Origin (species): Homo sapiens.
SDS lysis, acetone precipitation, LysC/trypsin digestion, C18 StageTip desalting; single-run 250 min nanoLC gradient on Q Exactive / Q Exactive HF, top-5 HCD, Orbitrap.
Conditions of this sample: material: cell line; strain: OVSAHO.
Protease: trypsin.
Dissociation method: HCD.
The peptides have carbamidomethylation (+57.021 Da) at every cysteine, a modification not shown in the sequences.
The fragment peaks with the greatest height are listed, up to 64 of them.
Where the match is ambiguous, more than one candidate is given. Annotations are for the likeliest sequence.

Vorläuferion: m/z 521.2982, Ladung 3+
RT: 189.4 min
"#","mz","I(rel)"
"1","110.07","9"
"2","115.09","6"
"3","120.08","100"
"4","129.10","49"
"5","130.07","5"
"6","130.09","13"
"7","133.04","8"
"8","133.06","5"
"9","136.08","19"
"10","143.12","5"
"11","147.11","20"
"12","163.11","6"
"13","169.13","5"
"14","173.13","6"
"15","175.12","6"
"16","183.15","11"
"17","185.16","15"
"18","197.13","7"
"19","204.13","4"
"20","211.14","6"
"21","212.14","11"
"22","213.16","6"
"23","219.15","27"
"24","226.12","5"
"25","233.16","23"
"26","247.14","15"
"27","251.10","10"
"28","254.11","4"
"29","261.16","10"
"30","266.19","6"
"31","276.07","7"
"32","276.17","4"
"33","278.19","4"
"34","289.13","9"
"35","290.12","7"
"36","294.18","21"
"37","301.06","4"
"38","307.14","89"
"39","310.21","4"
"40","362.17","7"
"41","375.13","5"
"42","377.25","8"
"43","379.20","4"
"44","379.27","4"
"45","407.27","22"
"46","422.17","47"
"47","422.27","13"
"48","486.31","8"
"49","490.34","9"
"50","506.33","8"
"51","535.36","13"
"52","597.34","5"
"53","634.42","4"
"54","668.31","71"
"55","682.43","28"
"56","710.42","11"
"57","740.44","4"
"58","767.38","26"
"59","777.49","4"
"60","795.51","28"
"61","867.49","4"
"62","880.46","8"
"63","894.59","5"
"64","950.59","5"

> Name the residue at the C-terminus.
Lysine (K).

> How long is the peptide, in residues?
Number of residues: 13.

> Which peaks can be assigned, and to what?
mz,ion
147.11,y1
307.14,y2
422.17,y3
668.31,y5
767.38,y6
880.46,y7
261.16,b2
486.31,b4
682.43,b6
795.51,b7
894.59,b8
129.10,y1-H2O
130.09,y1-NH3
289.13,y2-H2O
290.12,y2-NH3
233.16,a2
169.13,int PV-CO
185.16,int VL-CO
197.13,int PV
213.16,int VL
219.15,int VF-CO
247.14,int VF
276.07,int DC
276.17,int FK
294.18,int PPV
310.21,int PVL
362.17,int FVD
375.13,int VDC
407.27,int PPVL
506.33,int PPVLV
120.08,immonium F
133.04,immonium C(cam)

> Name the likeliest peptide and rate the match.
{"LFKPPVLVFVDCK": 0.99}

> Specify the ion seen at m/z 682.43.
What appears at m/z 682.43 is b6, namely the first 6 residues (LFKPPV), charge 1+.